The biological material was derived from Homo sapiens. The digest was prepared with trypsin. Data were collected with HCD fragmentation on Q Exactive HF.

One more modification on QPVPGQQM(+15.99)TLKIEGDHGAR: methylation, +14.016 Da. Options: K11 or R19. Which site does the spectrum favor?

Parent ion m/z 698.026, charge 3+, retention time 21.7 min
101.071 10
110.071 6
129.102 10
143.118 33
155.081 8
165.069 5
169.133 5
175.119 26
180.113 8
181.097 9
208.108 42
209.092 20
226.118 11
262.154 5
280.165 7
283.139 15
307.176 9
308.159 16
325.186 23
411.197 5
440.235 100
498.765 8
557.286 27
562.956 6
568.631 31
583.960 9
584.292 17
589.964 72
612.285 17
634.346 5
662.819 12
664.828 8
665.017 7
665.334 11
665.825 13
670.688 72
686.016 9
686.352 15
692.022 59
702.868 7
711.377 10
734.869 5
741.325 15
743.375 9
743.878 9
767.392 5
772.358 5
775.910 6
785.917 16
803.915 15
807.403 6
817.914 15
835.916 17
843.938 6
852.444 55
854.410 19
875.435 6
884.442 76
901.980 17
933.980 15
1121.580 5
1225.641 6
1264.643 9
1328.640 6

Take y1 at 175.119, y4 at 440.235 and y8 at 854.410: this evidence fits K11 and not R19. It sits on K11: QPVPGQQM(+15.99)TLK(+14.02)IEGDHGAR.

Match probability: 90%
Fragment assignments:
a1: 101.071
imm. H: 110.071
PG internal: 155.081
y1: 175.119
b2-18: 208.108
b2-17: 209.092
b2: 226.118
PGQ internal: 283.139
b3-18: 307.176
b3-17: 308.159
b3: 325.186
PGQQ internal: 411.197
y4: 440.235
y9^2+: 498.765
y16^3+: 589.964
y6: 612.285
p-18^3+: 692.022
y13-64^2+: 711.377
y13-17^2+: 734.869
y7: 741.325
y13^2+: 743.375
y13^2+ isotope: 743.878
y15-64^2+: 803.915
y14^2+: 807.403
b15-18^2+: 817.914
y15^2+: 835.916
y16-64^2+: 852.444
y8: 854.410
y16-18^2+: 875.435
y16^2+: 884.442
y17-64^2+: 901.980
y17^2+: 933.980